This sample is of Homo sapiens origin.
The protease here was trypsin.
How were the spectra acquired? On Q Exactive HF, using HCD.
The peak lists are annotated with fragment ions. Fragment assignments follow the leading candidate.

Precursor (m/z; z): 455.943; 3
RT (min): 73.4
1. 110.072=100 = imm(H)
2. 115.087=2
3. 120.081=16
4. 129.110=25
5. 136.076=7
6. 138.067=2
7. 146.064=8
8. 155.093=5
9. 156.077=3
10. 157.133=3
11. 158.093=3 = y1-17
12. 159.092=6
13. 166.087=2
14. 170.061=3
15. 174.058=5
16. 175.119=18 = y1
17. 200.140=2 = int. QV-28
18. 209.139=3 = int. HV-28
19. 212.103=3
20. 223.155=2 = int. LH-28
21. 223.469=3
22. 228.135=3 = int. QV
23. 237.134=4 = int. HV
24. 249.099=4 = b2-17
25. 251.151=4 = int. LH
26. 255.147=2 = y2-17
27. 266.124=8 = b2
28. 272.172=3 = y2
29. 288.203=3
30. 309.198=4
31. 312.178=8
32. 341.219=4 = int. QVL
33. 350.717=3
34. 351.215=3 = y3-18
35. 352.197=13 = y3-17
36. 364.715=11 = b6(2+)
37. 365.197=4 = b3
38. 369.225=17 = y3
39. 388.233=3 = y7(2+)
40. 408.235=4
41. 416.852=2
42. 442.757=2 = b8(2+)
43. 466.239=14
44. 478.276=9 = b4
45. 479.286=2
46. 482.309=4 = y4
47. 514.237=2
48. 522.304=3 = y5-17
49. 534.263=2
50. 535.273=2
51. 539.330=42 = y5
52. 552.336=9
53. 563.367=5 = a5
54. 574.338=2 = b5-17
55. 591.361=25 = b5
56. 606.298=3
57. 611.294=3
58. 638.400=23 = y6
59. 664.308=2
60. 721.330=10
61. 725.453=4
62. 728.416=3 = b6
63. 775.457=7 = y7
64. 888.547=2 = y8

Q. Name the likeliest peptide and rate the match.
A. HQVLLHVGLPPR
Match probability: 99%

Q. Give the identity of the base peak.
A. For m/z 110.072, the assignment is imm(H): the immonium ion of histidine.

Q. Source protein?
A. Ciliary neurotrophic factor receptor subunit alpha (CNTFR, P26992), residues 99 to 110.

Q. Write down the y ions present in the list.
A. y1, y2, y3, y4, y5, y6, y7 and y8.